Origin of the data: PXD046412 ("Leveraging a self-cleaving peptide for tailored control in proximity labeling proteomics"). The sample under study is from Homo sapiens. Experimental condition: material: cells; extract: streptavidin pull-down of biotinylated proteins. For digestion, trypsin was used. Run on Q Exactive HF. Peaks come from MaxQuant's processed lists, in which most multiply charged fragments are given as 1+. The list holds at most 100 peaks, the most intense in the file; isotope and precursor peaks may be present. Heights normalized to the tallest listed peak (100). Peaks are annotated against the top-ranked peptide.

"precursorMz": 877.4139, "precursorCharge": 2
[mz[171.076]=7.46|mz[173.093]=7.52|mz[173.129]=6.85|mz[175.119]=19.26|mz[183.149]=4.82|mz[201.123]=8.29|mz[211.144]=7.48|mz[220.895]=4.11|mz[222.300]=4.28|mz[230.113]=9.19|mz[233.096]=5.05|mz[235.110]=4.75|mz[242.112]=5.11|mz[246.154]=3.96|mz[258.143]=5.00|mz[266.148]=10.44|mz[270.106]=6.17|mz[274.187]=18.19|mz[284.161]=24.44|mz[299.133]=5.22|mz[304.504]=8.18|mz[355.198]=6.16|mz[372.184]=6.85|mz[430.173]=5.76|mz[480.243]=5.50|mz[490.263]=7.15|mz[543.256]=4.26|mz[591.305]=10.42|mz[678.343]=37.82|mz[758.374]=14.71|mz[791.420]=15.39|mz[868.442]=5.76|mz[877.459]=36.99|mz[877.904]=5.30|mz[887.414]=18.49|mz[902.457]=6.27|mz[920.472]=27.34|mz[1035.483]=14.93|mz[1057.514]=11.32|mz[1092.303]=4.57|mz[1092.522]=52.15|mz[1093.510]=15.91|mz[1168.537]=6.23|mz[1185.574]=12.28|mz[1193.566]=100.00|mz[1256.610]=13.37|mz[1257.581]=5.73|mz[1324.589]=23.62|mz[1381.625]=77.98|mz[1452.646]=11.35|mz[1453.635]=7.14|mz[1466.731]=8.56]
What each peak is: 1193.566 (y11), 1381.625 (y13), 1092.522 (y10), 678.343 (y6), 920.472 (y8), 284.161 (b3-H2O), 1324.589 (y12), 175.119 (y1), 274.187 (y2), 791.420 (y7), 1035.483 (y9), 1452.646 (y14), 591.305 (y5), 230.113 (internal TAG), 201.123 (b2), 173.093 (internal TA), 490.263 (y4), 173.129 (a2), 902.457 (y8-H2O), 355.198 (b4-H2O), 233.096 (internal MT), 543.256 (b6-H2O)
Peptide: LSTAGMTGDELSTSEVR (high, 99%)
Modifications: none | Molecular formula: C70H120N20O30S | Calculated mass: 1752.8200 Da | Intensity explained: 65% | Bonds covered: 14 of 16 | From protein: Protein AHNAK2 (AHNAK2, Q8IVF2) | Species: Homo sapiens | Measured neutral mass: 1752.813 Da | Order not shown by the fragments: L1-S2, S14-E15